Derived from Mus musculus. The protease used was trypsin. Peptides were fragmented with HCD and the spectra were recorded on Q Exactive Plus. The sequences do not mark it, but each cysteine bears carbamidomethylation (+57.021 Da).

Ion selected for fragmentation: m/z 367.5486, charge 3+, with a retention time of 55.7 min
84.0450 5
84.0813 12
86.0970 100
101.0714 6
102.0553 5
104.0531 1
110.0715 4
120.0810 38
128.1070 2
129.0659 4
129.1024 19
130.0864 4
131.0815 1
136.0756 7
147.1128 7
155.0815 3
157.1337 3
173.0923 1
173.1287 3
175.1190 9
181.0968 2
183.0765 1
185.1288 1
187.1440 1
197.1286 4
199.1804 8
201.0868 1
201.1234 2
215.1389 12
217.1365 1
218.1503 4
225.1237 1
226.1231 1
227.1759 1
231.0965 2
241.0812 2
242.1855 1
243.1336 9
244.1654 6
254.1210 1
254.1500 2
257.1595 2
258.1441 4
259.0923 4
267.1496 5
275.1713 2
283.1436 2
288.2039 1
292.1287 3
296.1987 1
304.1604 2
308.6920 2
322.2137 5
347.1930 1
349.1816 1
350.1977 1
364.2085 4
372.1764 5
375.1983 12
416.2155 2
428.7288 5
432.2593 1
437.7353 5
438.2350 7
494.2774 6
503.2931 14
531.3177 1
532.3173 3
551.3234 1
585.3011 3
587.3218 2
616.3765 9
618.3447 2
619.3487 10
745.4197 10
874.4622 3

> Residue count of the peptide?
The peptide has 9 residues.

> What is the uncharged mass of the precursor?
The neutral mass is 1099.624 Da, from (m/z − 1.00728) × 3.

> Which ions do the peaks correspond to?
84.0450 (imm(E-H2O)), 84.0813 (imm(K-NH3)), 86.0970 (imm(L/I)), 102.0553 (imm(E)), 173.0923 (internal AE-CO), 175.1190 (y1), 183.0765 (internal AE-H2O), 199.1804 (a2), 201.0868 (internal AE), 215.1389 (internal LE-CO), 225.1237 (internal LE-H2O), 227.1759 (b2), 231.0965 (internal EE-CO), 241.0812 (internal EE-H2O), 242.1855 (internal IK), 243.1336 (internal LE), 259.0923 (internal EE), 304.1604 (y2), 308.6920 (y5++), 364.2085 (y6-H2O++), 372.1764 (internal LEE), 375.1983 (y3), 428.7288 (y7-H2O++), 437.7353 (y7++), 494.2774 (y8++), 503.2931 (y4), 616.3765 (y5), 745.4197 (y6), 874.4622 (y7)

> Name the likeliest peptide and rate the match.
#1 ILEEIKAER (prob. 99%)

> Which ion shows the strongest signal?
Peak at m/z 86.0970, assigned imm(L/I): the immonium ion of leucine or isoleucine.

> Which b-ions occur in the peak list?
b2.